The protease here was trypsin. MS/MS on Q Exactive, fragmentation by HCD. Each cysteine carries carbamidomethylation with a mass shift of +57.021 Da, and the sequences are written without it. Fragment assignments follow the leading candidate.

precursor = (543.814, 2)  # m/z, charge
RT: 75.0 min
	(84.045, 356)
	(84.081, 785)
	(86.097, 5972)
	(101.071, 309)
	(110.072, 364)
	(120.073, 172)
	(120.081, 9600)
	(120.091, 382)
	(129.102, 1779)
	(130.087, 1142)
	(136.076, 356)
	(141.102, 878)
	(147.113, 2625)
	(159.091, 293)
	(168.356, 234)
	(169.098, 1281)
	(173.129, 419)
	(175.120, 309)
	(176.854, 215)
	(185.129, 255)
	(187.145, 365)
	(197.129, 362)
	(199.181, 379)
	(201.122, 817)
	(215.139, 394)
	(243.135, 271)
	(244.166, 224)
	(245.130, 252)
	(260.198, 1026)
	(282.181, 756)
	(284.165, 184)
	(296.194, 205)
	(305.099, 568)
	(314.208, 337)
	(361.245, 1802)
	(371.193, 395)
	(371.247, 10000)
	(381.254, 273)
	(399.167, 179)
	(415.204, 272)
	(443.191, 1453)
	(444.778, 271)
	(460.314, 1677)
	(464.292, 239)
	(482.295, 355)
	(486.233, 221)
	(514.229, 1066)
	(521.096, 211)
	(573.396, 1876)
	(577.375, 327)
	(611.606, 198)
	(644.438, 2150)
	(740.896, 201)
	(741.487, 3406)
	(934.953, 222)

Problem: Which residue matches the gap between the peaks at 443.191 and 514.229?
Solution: Taking the difference yields 71.038, in agreement with alanine (A), residue mass 71.037.

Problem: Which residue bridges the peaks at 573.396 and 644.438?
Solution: Here the gap is 71.042, a match for alanine (A) with its residue mass of 71.037.

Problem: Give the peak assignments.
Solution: 147.113 -> y(1)+; 260.198 -> y(2)+; 361.245 -> y(3)+; 460.314 -> y(4)+; 573.396 -> y(5)+; 644.438 -> y(6)+; 741.487 -> y(7)+; 371.247 -> y(7)++; 444.778 -> y(8)++; 443.191 -> b(4)+; 514.229 -> b(5)+; 129.102 -> y(1)-H2O+; 130.087 -> y(1)-NH3+; 314.208 -> y(6)-NH3++; 84.045 -> a(1)+; 486.233 -> a(5)+; 141.102 -> internal-PA-CO; 169.098 -> internal-PA; 173.129 -> internal-VT-CO; 185.129 -> internal-AL; 187.145 -> internal-TI-CO; 197.129 -> internal-TI-H2O; 201.122 -> internal-VT; 215.139 -> internal-TI; 245.130 -> internal-FP; 282.181 -> internal-PAL; 482.295 -> internal-PALVT; 84.081 -> immonium K-NH3; 86.097 -> immonium L/I; 101.071 -> immonium Q; 120.081 -> immonium F

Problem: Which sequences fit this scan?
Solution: [Gln->pyro-Glu]-QSFPALVTIK [firm]

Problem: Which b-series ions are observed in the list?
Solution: b4 and b5.